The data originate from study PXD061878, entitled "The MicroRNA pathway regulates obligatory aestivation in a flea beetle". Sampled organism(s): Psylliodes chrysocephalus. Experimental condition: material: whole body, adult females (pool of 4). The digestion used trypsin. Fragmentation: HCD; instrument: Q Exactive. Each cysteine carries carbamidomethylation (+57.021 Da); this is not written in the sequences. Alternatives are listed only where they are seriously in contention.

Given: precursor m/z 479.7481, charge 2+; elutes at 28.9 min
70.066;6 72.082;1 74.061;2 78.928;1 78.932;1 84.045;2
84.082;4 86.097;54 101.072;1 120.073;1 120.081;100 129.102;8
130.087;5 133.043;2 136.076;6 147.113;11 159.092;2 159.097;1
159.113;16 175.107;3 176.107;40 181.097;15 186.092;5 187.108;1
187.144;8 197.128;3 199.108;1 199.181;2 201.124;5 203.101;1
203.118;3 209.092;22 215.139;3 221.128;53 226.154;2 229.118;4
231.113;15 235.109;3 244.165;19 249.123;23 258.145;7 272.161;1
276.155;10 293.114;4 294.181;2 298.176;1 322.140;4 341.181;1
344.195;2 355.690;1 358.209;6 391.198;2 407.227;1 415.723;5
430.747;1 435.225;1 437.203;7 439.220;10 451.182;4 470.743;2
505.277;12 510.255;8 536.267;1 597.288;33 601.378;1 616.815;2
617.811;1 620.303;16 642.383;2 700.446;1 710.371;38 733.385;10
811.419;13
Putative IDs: {"FTISAYEK": "99%"}
Matched intensity: 67% | Cleavages seen: 7 of 7 | Protein match: Fatty acid synthase (PSYICH_LOCUS15116, A0A9P0DBQ1) | Taxon: Psylliodes chrysocephalus | Neutral mass: 957.482 Da
Peaks accounted for: 74.061: imm(T), 84.045: imm(E-18), 84.082: imm(K-17), 86.097: imm(L/I), 120.081: imm(F), 129.102: y1-18, 130.087: y1-17, 136.076: imm(Y), 147.113: y1, 187.144: int TI-28, 197.128: int TI-18, 201.124: int IS, 215.139: int TI, 221.128: a2, 231.113: b2-18, 235.109: int AY, 249.123: b2, 258.145: y2-18, 272.161: int ISA, 276.155: y2, 293.114: int YE, 322.140: int SAY, 344.195: b3-18, 355.690: y6(2+), 435.225: int ISAY, 439.220: y3, 451.182: int SAYE, 470.743: precursor-18(2+), 510.255: y4, 597.288: y5, 710.371: y6, 811.419: y7